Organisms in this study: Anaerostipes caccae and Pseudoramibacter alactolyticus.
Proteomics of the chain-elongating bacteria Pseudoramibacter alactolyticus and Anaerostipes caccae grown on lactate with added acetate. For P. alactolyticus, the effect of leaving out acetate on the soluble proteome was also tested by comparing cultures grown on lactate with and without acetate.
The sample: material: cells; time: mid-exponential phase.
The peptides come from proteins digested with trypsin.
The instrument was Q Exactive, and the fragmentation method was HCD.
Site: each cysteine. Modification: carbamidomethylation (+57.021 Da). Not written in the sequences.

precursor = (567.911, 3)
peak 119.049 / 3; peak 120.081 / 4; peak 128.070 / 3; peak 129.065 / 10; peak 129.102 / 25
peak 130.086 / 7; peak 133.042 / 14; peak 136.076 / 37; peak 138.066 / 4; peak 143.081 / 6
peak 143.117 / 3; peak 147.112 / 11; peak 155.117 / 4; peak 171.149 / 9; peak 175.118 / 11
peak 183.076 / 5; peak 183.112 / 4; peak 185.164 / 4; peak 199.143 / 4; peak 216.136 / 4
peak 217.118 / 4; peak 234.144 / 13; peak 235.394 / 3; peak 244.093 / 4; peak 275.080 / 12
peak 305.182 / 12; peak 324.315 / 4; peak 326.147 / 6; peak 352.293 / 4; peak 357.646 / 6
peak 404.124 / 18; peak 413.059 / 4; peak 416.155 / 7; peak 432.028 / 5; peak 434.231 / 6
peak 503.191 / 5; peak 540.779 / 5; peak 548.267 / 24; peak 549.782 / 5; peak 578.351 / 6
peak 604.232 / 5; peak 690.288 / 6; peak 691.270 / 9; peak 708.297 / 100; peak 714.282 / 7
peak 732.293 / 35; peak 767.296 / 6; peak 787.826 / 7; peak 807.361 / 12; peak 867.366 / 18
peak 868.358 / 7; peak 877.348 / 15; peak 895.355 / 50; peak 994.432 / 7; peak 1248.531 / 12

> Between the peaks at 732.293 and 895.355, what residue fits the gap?
The observed gap, 163.062, agrees with the residue mass of tyrosine (Y), 163.063.

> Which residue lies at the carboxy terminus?
K, that is, lysine.

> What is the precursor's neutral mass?
1700.711 Da, the result of (m/z minus 1.00728) times 3.

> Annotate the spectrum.
y1 +K (147.112), y2 +S (234.144), y3 +A (305.182), y5 +NE (548.267), y6 +C (708.297), y7 +V (807.361), y10 +YDY (1248.531), b2 +GA (129.065), b7 (732.293), b8 +Y (895.355), b9 +V (994.432), y1-H2O (129.102), y1-NH3 (130.086), y2-H2O (216.136), y2-NH3 (217.118), y6-H2O (690.288), y6-NH3 (691.270), b7-H2O (714.282), b7-H2O 2+ (357.646), b8-H2O (877.348), a8 (867.366), int NE (244.093), int CN (275.080), int TSH (326.147), int CNE (404.124), int HYD (416.155), int SHYD (503.191), imm. C(cam) (133.042), imm. Y (136.076)

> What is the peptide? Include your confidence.
GATSHYDYVCNEASK, probability 99%

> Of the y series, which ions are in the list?
y1, y2, y3, y5, y6, y7 and y10.

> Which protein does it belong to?
6,7-dimethyl-8-ribityllumazine synthase (ribH, E6MEE5, Pseudoramibacter alactolyticus), residues 84 to 98.